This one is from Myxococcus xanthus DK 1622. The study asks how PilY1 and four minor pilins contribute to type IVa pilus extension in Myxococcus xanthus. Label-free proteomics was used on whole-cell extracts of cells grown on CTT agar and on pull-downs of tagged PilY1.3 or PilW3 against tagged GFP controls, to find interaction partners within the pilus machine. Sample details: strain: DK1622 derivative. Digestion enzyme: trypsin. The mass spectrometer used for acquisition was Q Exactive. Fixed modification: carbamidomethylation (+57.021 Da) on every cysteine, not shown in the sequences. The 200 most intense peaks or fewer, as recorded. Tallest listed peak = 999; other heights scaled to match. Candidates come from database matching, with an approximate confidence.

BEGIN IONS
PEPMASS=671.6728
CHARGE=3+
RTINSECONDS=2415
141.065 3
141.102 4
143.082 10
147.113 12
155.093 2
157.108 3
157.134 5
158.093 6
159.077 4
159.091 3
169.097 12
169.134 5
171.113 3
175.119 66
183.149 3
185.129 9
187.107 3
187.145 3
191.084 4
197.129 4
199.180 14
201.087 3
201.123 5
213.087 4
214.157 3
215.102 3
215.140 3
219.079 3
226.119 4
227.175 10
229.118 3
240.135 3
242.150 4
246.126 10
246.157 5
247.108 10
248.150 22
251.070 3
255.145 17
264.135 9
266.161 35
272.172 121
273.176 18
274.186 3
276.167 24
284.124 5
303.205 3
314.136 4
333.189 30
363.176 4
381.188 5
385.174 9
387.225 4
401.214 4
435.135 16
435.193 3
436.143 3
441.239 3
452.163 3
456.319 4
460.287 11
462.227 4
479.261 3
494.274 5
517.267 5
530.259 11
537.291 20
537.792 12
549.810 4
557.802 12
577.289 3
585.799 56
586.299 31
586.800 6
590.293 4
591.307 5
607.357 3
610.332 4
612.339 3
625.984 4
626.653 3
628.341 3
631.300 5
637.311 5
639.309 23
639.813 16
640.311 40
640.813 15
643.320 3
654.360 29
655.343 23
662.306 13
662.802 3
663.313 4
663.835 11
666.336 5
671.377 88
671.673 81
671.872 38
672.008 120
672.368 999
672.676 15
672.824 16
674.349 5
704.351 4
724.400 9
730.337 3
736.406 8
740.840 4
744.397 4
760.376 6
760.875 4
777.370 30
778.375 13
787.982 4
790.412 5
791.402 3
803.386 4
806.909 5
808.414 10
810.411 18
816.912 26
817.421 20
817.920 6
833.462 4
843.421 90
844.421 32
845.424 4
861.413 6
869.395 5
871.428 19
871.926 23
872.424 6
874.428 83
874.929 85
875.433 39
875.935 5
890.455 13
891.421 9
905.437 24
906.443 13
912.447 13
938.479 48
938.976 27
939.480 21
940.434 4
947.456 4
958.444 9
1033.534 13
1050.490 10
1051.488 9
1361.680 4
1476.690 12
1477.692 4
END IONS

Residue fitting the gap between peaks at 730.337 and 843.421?
Spacing 113.084 -> leucine or isoleucine (L/I), residue mass 113.084.

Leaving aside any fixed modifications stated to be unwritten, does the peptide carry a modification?
No modification to report.

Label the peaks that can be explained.
175.119  y1
272.172  y2
401.214  y3
530.259  y4
730.337  y6
843.421  y7
958.444  y8
639.309  y10^2
760.376  y12^2
816.912  y13^2
874.428  y14^2
938.479  y15^2
625.984  y15^3
266.161  b2
381.188  b3
494.274  b4
607.357  b5
736.406  b6
585.799  b9^2
806.909  b13^2
871.428  b14^2
157.108  y1-H2O
158.093  y1-NH3
255.145  y2-NH3
940.434  y8-H2O
248.150  b2-H2O
363.176  b3-H2O
577.289  b9-NH3^2
671.673  precursor^3
157.134  LA-CO internal
185.129  LA internal
199.180  LL-CO internal
201.087  AE internal
201.123  DL-CO internal
227.175  LL internal
229.118  DL internal
273.176  y2 isotope
586.299  b9^2 isotope
586.800  b9^2 2nd isotope
639.813  y10^2 isotope
672.008  precursor^3 isotope
760.875  y12^2 isotope
817.421  y13^2 isotope
817.920  y13^2 2nd isotope
844.421  y7 isotope
845.424  y7 2nd isotope
871.926  b14^2 isotope
872.424  b14^2 2nd isotope
874.929  y14^2 isotope
875.433  y14^2 2nd isotope
875.935  y14^2 3rd isotope
938.976  y15^2 isotope
939.480  y15^2 2nd isotope

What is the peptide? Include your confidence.
HKDLLEYRDLAEEEPR (99%)